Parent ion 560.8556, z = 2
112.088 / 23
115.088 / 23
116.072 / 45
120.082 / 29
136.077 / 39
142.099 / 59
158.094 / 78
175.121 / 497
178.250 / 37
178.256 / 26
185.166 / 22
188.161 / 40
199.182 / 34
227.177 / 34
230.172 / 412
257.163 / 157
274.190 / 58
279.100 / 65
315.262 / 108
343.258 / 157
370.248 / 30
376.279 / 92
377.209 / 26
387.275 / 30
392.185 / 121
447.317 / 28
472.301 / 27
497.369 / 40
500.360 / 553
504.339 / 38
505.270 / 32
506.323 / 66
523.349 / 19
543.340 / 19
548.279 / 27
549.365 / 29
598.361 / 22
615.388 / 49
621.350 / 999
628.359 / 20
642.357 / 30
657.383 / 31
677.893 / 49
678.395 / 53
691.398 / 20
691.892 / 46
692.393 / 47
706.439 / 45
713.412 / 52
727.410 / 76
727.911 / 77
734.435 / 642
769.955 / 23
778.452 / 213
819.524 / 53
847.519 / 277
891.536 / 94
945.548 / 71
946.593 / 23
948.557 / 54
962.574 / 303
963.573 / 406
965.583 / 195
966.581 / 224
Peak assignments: imm R-NH3 = 112.09, imm Y = 136.08, y1-NH3 = 158.09, y1 = 175.12, internal LI-CO = 199.18, internal LI = 227.18, intact tag = 230.17, y2-NH3 = 257.16, y2 = 274.19, internal YD = 279.10, a1 = 315.26, b1 = 343.26, y3-NH3 = 370.25, y3 = 387.28, internal YDL = 392.19, y4 = 500.36, internal YDLI = 505.27, b2 = 506.32, y5-NH3 = 598.36, y5 = 615.39, b3 = 621.35, a4 = 706.44, b4 = 734.44, y6 = 778.45, a5 = 819.52, b5 = 847.52, b6 = 946.59
Top hit: [TMT6plex]-IYDLIVR, very high, 99%
Calculated mass: 1119.6855 Da; Precursor error: +10.0 ppm; Matched intensity: 66%; Bonds covered: 6 of 6; Measured neutral mass: 1119.697 Da

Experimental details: The origin of the sample is Desulfitobacterium hafniense DCB-2. Experimental condition: strain: DCB-2; material: cells; extract: OFF-Gel peptide fraction; fraction: 06. Enzyme used for proteolysis: trypsin. For these measurements the instrument was Orbitrap Fusion Lumos and fragmentation was done by HCD.